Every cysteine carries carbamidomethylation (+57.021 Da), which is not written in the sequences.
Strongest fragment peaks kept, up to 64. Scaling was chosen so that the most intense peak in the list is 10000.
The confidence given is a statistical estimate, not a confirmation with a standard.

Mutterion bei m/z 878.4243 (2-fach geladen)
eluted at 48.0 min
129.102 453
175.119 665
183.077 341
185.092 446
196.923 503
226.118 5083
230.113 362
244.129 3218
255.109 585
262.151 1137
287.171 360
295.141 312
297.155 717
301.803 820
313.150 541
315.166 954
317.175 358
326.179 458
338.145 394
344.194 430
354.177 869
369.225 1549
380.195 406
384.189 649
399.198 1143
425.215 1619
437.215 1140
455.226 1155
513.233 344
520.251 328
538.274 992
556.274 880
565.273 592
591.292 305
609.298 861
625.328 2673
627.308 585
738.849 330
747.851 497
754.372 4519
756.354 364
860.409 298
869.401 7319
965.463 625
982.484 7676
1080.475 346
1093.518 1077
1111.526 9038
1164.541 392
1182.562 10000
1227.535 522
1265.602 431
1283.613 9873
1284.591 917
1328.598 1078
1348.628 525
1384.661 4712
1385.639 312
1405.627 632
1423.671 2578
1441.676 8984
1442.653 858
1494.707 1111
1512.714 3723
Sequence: GSVAGTTAEIDESLYSR, probability 99%
PTMs: none
Intensity explained: 81%
Bonds covered: 13 of 16
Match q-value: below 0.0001
Source protein: Ubiquitin-activating enzyme E1 1 (SMACR_01774, A0A8S9A3E3)
Location: 19-35
Taxon: Sordaria macrospora
Measured neutral mass: 1754.834 Da
Peak labels:
y1 175.119
b3-H2O 226.118
int(AGT) 230.113
b3 244.129
y2 262.151
a4 287.171
b4-H2O 297.155
b4 315.166
b5-H2O 354.177
y3 425.215
b6-H2O 455.226
y5 625.328
b8-H2O 627.308
y14-H2O^2 747.851
y6 754.372
b9-H2O 756.354
y7 869.401
y8-NH3 965.463
y8 982.484
y9-H2O 1093.518
y9 1111.526
y10 1182.562
y11-H2O 1265.602
y11 1283.613
y12 1384.661
y13-H2O 1423.671
y13 1441.676
b15 1494.707
y14 1512.714

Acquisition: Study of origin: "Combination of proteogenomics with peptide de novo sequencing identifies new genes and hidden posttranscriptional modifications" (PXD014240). Sample organism: Sordaria macrospora. Sample details: strain: R19027 (wild type); genotype: wild type; genome: PRJNA391581; material: mycelium; time: 7 days; medium: BMM liquid medium; method: trypsin digestion, pH 8. The protease used was trypsin.